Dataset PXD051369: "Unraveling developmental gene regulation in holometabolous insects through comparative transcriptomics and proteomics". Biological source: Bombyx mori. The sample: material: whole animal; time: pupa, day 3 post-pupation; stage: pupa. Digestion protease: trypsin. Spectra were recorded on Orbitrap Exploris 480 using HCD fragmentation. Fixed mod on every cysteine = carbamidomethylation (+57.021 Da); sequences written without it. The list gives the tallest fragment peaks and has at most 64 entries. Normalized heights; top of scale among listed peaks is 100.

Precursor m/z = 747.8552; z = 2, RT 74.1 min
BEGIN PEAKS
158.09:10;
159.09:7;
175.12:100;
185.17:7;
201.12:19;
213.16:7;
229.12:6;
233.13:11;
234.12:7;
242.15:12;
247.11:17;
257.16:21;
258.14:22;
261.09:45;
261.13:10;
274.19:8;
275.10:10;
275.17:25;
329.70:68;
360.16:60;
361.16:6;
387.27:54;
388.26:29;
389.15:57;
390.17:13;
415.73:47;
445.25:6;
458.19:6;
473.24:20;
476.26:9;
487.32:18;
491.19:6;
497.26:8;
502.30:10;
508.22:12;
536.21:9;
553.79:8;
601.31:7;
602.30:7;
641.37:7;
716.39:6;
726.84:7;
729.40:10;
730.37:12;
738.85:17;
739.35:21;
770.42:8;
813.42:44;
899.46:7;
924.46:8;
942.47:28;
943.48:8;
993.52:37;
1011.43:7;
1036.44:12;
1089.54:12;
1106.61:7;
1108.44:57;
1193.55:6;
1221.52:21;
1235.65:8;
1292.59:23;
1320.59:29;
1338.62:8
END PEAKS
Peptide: [Gln->pyro-Glu]-QYNFEGDRDLVR - confident
Precursor mass error: +4.0 ppm | Backbone bonds with an ion: 7 of 11 | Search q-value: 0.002 | Observed mass: 1493.696 Da
Interpreted peaks: y1-NH3 (158.09); y1 (175.12); int(LV-CO) (185.17); int(DL-CO) (201.12); int(LV) (213.16); int(DL) (229.12); a2 (247.11); y2-NH3 (257.16); y2 (274.19); b2 (275.10); y3 (387.27); b3 (389.15); y7^2+ (415.73); y4 (502.30); y9^2+ (553.79); y10-NH3^2+ (602.30); y5-NH3 (641.37); p-H2O^2+ (738.85); p-NH3^2+ (739.35); y7-NH3 (813.42); y8-NH3 (942.47); y9-NH3 (1089.54); b9 (1108.44); b10 (1221.52); a11 (1292.59); b11 (1320.59)
Another precursor seems to contribute: M[Oxidation]IELPYKEPGFR, 2+, precursor 748.39. Ions: b2 (261.13); b3 (390.17); y4 (476.26); y8 (993.52); y10 (1235.65)